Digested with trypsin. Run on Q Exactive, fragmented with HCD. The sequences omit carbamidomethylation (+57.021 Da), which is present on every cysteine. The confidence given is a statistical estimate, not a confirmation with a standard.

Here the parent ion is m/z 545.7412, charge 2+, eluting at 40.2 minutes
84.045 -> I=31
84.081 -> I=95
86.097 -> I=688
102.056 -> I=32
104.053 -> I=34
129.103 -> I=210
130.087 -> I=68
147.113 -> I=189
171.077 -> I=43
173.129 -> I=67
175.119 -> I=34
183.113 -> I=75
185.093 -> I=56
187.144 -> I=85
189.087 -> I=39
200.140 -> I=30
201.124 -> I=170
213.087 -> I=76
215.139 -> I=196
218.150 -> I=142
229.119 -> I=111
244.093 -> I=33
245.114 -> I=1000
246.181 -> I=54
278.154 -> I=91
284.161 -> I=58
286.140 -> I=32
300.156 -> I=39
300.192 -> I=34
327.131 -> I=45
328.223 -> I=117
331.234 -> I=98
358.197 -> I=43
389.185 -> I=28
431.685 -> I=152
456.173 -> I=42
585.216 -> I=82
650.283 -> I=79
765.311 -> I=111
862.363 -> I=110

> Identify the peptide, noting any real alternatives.
1) IDPDNEEMK (99%)

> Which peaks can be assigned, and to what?
immonium E-H2O (84.05); immonium K-NH3 (84.08); immonium L/I (86.10); immonium E (102.06); immonium M (104.05); y1-H2O (129.10); y1-NH3 (130.09); y1 (147.11); a2 (201.12); b2 (229.12); y2 (278.15); int. PDN (327.13); y3-H2O (389.19); y7++ (431.69); int. PDNE (456.17); int. PDNEE (585.22); y5 (650.28); y6 (765.31); y7 (862.36)

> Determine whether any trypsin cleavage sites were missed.
Zero missed sites.

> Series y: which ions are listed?
y1, y2, y5, y6 and y7.